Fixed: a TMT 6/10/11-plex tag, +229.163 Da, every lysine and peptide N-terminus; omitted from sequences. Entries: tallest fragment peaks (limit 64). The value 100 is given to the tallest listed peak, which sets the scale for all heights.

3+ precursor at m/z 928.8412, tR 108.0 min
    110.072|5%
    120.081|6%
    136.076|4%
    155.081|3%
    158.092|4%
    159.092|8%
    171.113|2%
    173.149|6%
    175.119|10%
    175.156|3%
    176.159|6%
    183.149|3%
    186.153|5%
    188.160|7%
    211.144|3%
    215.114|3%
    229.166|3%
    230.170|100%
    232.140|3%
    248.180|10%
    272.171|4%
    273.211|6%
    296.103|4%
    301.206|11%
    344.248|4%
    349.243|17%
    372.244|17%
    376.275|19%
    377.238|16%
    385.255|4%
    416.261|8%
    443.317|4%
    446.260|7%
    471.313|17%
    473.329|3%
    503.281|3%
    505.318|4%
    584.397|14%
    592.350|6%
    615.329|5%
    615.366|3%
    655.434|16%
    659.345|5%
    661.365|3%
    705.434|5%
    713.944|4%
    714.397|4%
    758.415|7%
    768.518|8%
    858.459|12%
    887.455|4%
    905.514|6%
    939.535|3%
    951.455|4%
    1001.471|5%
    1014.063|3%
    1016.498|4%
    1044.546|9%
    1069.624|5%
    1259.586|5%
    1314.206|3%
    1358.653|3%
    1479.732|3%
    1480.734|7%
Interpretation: AAVLALWDKVNEEEVGGEALGR [99%]
Modified residues: only the fixed ones | Precursor mass error: -7.4 ppm | Share of listed intensity explained: 58% | Bonds covered: 16 of 21
Annotated peaks: y1 = 175.12, y2 = 232.14, y4 = 416.26, y7 = 659.35, y8 = 758.42, y9 = 887.46, y10 = 1016.50, y12 = 1259.59, y13 = 1358.65, y14++ = 858.46, b1 = 301.21, b2 = 372.24, b3 = 471.31, b4 = 584.40, b5 = 655.43, b6 = 768.52, b8 = 1069.62, b9++ = 713.94, b14++ = 1014.06, y1-NH3 = 158.09, y2-NH3 = 215.11, b9-NH3++ = 705.43, a1 = 273.21, a2 = 344.25, a3 = 443.32, imm W = 159.09, whole tag = 230.17

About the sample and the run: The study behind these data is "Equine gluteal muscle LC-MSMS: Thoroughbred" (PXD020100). The sample derives from Equus caballus. Sample conditions: strain: Thoroughbred; material: gluteus medius muscle; mixed groups: 5 RER-susceptible and 5 control horses in one TMT11 multiplex. Cleaved with trypsin. These spectra were measured on Q Exactive HF.